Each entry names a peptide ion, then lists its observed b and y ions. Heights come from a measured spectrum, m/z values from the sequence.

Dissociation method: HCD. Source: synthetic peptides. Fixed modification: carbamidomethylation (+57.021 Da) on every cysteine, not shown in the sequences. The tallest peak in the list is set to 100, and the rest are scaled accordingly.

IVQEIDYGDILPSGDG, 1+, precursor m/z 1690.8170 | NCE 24
1. 432.173; 17 = y5
2. 470.261; 5 = b4
3. 545.257; 12 = y6
4. 583.345; 9 = b5
5. 698.372; 9 = b6
6. 830.389; 11 = y9
7. 861.435; 20 = b7
8. 918.457; 8 = b8
9. 993.452; 8 = y10
10. 1033.484; 41 = b9
11. 1108.479; 8 = y11
12. 1146.568; 85 = b10
13. 1259.652; 100 = b11
14. 1350.606; 2 = y13
15. 1443.737; 3 = b13
16. 1478.665; 2 = y14

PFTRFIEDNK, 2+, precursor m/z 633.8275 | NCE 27
1. 147.113; 31 = y1
2. 245.128; 12 = b2
3. 261.156; 84 = y2
4. 376.183; 11 = y3
5. 762.430; 6 = b6
6. 765.378; 12 = y6
7. 891.472; 21 = b7
8. 1006.499; 100 = b8
9. 1120.542; 19 = b9

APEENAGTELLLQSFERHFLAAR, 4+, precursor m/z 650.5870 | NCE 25
1. 169.097; 25 = b2
2. 175.119; 2 = y1
3. 289.176; 1 = y5 2+
4. 290.840; 1 = y7 3+
5. 298.140; 12 = b3
6. 317.193; 3 = y3
7. 357.706; 1 = y6 2+
8. 427.182; 8 = b4
9. 430.277; 10 = y4
10. 435.756; 5 = y7 2+
11. 454.574; 8 = y11 3+
12. 492.269; 22 = y12 3+
13. 500.278; 4 = y8 2+
14. 529.963; 19 = y13 3+
15. 541.225; 7 = b5
16. 567.658; 12 = y14 3+
17. 573.812; 14 = y9 2+
18. 577.346; 5 = y5
19. 610.672; 6 = y15 3+
20. 612.262; 4 = b6
21. 617.328; 57 = y10 2+
22. 644.355; 8 = y16 3+
23. 663.362; 25 = y17 3+
24. 669.284; 4 = b7
25. 675.001; 7 = b18 3+
26. 681.357; 100 = y11 2+
27. 687.041; 15 = y18 3+
28. 714.405; 2 = y6
29. 724.024; 6 = b19 3+
30. 725.055; 19 = y19 3+
31. 737.899; 86 = y12 2+
32. 761.718; 2 = b20 3+
33. 768.069; 16 = y20 3+
34. 770.332; 3 = b8
35. 785.397; 2 = b21 3+
36. 794.441; 42 = y13 2+
37. 811.084; 28 = y21 3+
38. 843.435; 9 = y22 3+
39. 850.983; 20 = y14 2+
40. 899.374; 24 = b9
41. 915.505; 8 = y15 2+
42. 966.029; 3 = y16 2+
43. 994.539; 11 = y17 2+
44. 1012.458; 19 = b10
45. 1030.058; 4 = y18 2+
46. 1087.079; 2 = y19 2+
47. 1125.542; 11 = b11
48. 1238.626; 2 = b12